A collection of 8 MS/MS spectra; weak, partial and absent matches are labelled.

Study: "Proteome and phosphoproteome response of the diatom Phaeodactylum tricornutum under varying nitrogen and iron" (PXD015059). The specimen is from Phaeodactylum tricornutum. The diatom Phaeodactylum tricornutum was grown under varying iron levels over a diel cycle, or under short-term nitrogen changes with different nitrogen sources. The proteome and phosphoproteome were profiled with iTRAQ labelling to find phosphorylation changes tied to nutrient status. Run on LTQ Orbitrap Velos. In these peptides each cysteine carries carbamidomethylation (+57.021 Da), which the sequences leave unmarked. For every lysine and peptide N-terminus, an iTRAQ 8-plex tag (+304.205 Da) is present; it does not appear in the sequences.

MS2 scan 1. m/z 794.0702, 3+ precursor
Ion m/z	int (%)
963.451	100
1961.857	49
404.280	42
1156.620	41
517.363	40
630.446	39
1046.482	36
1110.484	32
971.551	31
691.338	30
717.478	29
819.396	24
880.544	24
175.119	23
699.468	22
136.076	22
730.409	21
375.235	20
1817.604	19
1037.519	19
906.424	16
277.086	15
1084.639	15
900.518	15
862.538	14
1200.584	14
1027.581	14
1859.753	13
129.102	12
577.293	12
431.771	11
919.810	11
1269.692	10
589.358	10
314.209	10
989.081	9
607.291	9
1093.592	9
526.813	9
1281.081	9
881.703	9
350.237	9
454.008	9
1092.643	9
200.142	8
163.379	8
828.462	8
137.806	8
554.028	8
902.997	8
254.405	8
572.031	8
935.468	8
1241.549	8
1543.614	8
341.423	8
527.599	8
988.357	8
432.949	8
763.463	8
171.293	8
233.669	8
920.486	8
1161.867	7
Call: VILSYM[Oxidation]ELM[Oxidation]GSQNSDSIR via the M+1 peak, probability 0.99
Intensity explained: 56%
Order not fixed by the main ion series: S14-D15, S16-I17
Annotation:
m/z 963.451: y9
m/z 404.280: b1
m/z 1156.620: b7
m/z 517.363: b2
m/z 630.446: b3
m/z 1046.482: y10-CH4SO
m/z 1110.484: y10
m/z 691.338: y6
m/z 717.478: b4
m/z 819.396: y7
m/z 880.544: b5
m/z 175.119: y1
m/z 699.468: b4-H2O
m/z 136.076: Imm-Y
m/z 375.235: y3
m/z 906.424: y8
m/z 277.086: int(M[Oxidation]E)
m/z 862.538: b5-H2O
m/z 1027.581: b6
m/z 577.293: y5
m/z 1269.692: b8
m/z 314.209: int(ILS)

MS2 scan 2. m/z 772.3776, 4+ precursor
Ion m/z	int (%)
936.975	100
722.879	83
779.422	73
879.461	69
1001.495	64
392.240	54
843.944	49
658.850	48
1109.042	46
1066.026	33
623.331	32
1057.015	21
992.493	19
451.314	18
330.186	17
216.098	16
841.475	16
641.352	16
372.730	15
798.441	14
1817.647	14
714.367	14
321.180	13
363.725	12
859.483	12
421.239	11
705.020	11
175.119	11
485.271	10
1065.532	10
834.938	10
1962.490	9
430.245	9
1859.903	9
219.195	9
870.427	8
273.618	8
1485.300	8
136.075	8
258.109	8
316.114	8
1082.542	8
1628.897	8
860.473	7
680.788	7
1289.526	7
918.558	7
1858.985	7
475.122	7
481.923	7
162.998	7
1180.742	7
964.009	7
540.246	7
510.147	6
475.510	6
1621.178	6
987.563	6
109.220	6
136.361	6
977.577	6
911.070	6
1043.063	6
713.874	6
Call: SPS[Phospho]TLSQEDAELQAAINASLEESRR, probability 0.80; SPST[Phospho]LSQEDAELQAAINASLEESRR, probability 0.10; S[Phospho]PSTLSQEDAELQAAINASLEESRR, probability 0.10
Annotation, assuming the first:
m/z 936.975: y17++
m/z 722.879: y13++
m/z 779.422: y14++
m/z 879.461: y16++
m/z 1001.495: y18++
m/z 392.240: b1
m/z 843.944: y15++
m/z 658.850: y12++
m/z 1109.042: y20++
m/z 623.331: y11++
m/z 1057.015: y19-NH3++
m/z 992.493: y18-H2O++
m/z 216.098: int(SQ)
m/z 714.367: y13-NH3++
m/z 859.483: b6-H3PO4
m/z 175.119: y1
m/z 1065.532: y19++
m/z 834.938: y15-H2O++
m/z 870.427: b5
m/z 258.109: int(QE)
m/z 316.114: int(EDA)
m/z 860.473: b6-H3PO4 isotope
m/z 713.874: y13-H2O++

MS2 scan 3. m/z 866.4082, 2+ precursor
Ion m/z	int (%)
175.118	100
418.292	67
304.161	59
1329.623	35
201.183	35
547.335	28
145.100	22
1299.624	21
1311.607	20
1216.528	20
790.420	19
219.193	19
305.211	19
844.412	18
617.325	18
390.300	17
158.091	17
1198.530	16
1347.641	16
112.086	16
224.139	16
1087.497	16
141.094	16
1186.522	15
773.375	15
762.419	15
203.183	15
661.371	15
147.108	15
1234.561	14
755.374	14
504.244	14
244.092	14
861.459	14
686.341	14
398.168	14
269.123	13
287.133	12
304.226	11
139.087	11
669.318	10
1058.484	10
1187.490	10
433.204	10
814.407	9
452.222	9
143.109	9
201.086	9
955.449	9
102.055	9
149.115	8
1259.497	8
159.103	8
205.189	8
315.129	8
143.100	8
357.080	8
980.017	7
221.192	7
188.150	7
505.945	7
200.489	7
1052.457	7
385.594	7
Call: IENEASS[Phospho]LAEER, probability 0.95; IENEAS[Phospho]SLAEER, probability 0.05
Intensity explained: 52%
Order not fixed by the main ion series: S6-S7
Annotation, assuming the first:
m/z 175.118: y1
m/z 418.292: b1
m/z 304.161: y2
m/z 547.335: b2
m/z 1299.624: b9
m/z 1216.528: y11-H3PO4
m/z 790.420: b4
m/z 305.211: cleaved tag
m/z 617.325: y5
m/z 390.300: a1
m/z 158.091: y1-NH3
m/z 112.086: Imm-R-NH3
m/z 1087.497: y10-H3PO4
m/z 762.419: a4
m/z 661.371: b3
m/z 504.244: y4
m/z 244.092: int(EN)
m/z 861.459: b5
m/z 686.341: y6-H3PO4
m/z 287.133: y2-NH3
m/z 433.204: y3
m/z 201.086: int(EA)
m/z 102.055: Imm-E
m/z 315.129: int(NEA)

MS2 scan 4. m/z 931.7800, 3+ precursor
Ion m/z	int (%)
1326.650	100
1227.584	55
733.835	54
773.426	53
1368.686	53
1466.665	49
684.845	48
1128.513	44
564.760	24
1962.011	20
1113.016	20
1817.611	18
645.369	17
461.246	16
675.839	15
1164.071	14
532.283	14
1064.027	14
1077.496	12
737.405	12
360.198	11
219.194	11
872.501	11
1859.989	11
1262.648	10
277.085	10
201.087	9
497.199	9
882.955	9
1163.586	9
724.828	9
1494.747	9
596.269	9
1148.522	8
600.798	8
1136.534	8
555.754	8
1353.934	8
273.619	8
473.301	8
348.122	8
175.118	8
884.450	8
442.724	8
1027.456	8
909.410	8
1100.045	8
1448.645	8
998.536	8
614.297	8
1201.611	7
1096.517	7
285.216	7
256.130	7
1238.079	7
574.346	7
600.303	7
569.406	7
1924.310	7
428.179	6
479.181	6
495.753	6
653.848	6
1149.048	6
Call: PATYM[Oxidation]EDVVPASDGS[Phospho]VGALATGGAR via the M+1 peak, probability 0.95
Intensity explained: 65%
Order not fixed by the main ion series: P1-A2, E6-D7, P10-A11, S12-D13, G14-S15, G17-A18, G22-A24
Annotation:
m/z 1326.650: b9
m/z 1227.584: b8
m/z 733.835: y16++
m/z 773.426: y9
m/z 1368.686: y16-H3PO4
m/z 1466.665: y16
m/z 684.845: y16-H3PO4++
m/z 1128.513: b7
m/z 645.369: y7
m/z 461.246: y5
m/z 532.283: y6
m/z 737.405: b4
m/z 360.198: y4
m/z 872.501: y10
m/z 1262.648: b9-CH4SO
m/z 277.085: int(M[Oxidation]E)
m/z 1163.586: b8-CH4SO
m/z 724.828: y16-H2O++
m/z 1494.747: b11
m/z 600.798: y14-H3PO4++
m/z 473.301: b2
m/z 175.118: y1
m/z 884.450: b5
m/z 1448.645: y16-H2O
m/z 998.536: y12-H3PO4
m/z 1096.517: y12
m/z 256.130: int(PAS)
m/z 574.346: b3
m/z 428.179: int(PASDG)

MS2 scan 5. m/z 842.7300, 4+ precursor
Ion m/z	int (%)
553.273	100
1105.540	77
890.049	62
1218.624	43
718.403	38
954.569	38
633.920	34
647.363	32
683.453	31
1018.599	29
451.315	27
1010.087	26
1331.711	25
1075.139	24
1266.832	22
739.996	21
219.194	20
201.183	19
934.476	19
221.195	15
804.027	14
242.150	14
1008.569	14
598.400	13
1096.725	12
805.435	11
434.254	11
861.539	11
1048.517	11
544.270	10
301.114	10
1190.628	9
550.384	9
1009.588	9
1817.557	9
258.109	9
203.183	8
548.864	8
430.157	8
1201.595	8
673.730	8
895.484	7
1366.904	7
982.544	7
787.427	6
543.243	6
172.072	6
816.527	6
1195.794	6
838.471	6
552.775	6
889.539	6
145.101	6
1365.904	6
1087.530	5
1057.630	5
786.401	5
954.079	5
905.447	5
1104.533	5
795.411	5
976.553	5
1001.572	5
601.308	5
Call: EGGVASENGLLQEGDQLVAVNKVK via the M+1 peak, probability 0.99
Intensity explained: 72%
Order not fixed by the main ion series: G2-V4, N21-K22
Annotation:
m/z 1105.540: b9
m/z 890.049: y11++
m/z 1218.624: b10
m/z 718.403: b5
m/z 954.569: y12++
m/z 633.920: y6++
m/z 647.363: b4
m/z 683.453: y7++
m/z 1018.599: y13++
m/z 451.315: y1
m/z 1010.087: y13-NH3++
m/z 1331.711: b11
m/z 1075.139: y14++
m/z 1266.832: y6
m/z 739.996: y8++
m/z 934.476: b7
m/z 804.027: y9++
m/z 242.150: int(LQ)
m/z 598.400: y5++
m/z 1096.725: y4
m/z 805.435: b6
m/z 434.254: b1
m/z 861.539: y10++
m/z 1048.517: b8
m/z 301.114: int(ENG)
m/z 1190.628: a10
m/z 550.384: y2
m/z 1009.588: y13-H2O++
m/z 258.109: int(QE)
m/z 548.864: y4++
m/z 430.157: int(QEGD)
m/z 1201.595: b10-NH3
m/z 1366.904: y7 isotope
m/z 787.427: b6-H2O
m/z 172.072: int(NG)
m/z 1195.794: y5
m/z 1365.904: y7
m/z 1087.530: b9-H2O

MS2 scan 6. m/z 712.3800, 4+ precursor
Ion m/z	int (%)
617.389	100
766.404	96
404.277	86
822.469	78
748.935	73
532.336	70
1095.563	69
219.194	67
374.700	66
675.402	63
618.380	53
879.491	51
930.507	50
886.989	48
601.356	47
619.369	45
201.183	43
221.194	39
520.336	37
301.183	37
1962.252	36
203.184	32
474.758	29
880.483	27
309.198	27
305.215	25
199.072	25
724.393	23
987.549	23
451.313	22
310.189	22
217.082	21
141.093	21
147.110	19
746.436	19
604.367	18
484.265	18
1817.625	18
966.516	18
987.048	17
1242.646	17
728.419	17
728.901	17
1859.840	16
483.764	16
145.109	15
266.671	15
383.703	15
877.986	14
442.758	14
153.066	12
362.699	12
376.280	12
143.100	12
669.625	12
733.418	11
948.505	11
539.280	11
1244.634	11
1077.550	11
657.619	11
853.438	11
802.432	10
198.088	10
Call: VQSM[Oxidation]LSEFFNGKEP[Oxidation]CK via the M+1 peak, probability 0.99
Intensity explained: 39%
Order not fixed by the main ion series: N10-K12, P14-C15
Annotation:
m/z 766.404: b4
m/z 404.277: b1
m/z 532.336: b2
m/z 1095.563: b7
m/z 675.402: int(KEP[Oxidation])
m/z 879.491: b5
m/z 601.356: b3-H2O
m/z 619.369: b3
m/z 880.483: b5 isotope
m/z 305.215: cleaved tag
m/z 724.393: y3
m/z 451.313: y1
m/z 604.367: int(NGK)
m/z 966.516: b6
m/z 1242.646: b8
m/z 728.901: y7++
m/z 362.699: y3++
m/z 376.280: a1
m/z 733.418: int(NGKE)
m/z 948.505: b6-H2O
m/z 1077.550: b7-H2O
m/z 853.438: y4
m/z 802.432: y8++

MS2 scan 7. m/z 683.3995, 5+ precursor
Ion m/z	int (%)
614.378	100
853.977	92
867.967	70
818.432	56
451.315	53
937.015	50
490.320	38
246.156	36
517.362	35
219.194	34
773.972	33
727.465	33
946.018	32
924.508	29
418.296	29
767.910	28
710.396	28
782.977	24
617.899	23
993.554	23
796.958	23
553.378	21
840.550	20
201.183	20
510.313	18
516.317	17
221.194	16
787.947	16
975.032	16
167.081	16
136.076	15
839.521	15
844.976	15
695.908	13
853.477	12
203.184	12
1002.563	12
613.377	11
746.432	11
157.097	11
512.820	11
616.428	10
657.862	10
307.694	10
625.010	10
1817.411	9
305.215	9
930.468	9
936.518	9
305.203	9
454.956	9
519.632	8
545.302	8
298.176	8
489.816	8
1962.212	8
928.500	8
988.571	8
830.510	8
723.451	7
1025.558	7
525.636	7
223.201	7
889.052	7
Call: IVVGKEQTTIVTDGKQQEAIDAR via the M+1 peak, probability 0.99
Intensity explained: 38%
Order not fixed by the main ion series: G4-K5, G14-K15, Q16-E18, A19-D21, A22-R23
Annotation:
m/z 867.967: y13++
m/z 818.432: y12++
m/z 246.156: y2
m/z 517.362: b2
m/z 773.972: b9-H2O++
m/z 924.508: y14++
m/z 418.296: b1
m/z 767.910: y11++
m/z 710.396: y10++
m/z 782.977: b9++
m/z 617.899: b6++
m/z 553.378: b5++
m/z 975.032: y15++
m/z 839.521: b10++
m/z 616.428: b3
m/z 305.215: cleaved tag
m/z 930.468: y8
m/z 545.302: y5
m/z 988.571: b13-NH3++
m/z 830.510: b10-H2O++
m/z 723.451: b8-H2O++
m/z 1025.558: y16++
m/z 889.052: b11++

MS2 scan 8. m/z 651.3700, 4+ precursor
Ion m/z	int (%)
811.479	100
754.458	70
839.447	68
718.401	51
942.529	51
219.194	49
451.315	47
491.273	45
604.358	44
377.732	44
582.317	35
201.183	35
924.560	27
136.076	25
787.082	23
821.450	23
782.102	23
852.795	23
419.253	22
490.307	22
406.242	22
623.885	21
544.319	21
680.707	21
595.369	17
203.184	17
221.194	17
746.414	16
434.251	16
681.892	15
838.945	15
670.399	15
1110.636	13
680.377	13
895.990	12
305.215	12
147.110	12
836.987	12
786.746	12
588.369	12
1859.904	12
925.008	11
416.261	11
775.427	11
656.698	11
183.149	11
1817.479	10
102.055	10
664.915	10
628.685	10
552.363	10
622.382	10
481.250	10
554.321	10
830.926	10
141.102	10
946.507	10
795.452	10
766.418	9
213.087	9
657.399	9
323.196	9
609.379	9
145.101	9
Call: EGINPDKEGEIGPIQQIR via the M+1 peak, probability 0.99
Intensity explained: 50%
Order not fixed by the main ion series: P5-K7, G9-E10, Q16-R18
Annotation:
m/z 811.479: y7
m/z 754.458: y6
m/z 839.447: b10++
m/z 718.401: b4
m/z 942.529: y14++
m/z 491.273: b2
m/z 604.358: b3
m/z 377.732: y6++
m/z 924.560: y8
m/z 406.242: y7++
m/z 544.319: y4
m/z 746.414: b8++
m/z 434.251: b1
m/z 681.892: b7++
m/z 1110.636: y10
m/z 895.990: b11++
m/z 305.215: cleaved tag
m/z 416.261: y3
m/z 102.055: Imm-E
m/z 628.685: y14+++
m/z 830.926: b10-NH3++
m/z 766.418: b9-NH3++
m/z 213.087: int(PD)
m/z 657.399: y5